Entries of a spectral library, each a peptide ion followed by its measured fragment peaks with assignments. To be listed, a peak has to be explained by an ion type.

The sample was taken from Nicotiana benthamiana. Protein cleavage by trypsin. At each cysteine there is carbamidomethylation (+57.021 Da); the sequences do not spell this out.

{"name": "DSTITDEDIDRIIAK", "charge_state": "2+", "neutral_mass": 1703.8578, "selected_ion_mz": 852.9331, "peak_list": [[286.10, 3, "b3-18"], [304.12, 2, "b3"], [331.23, 2, "y3"], [500.24, 2, "b5-18"], [600.41, 3, "y5"], [633.27, 2, "b6"], [644.84, 2, "y11^2+"], [751.90, 1, "y13^2+"], [943.56, 3, "y8"], [1072.59, 2, "y9"], [1105.46, 2, "b10"], [1169.60, 1, "y10-18"], [1187.62, 6, "y10"], [1288.68, 1, "y11"], [1704.86, 100, "precursor"]]}
Estimated probability: 0.99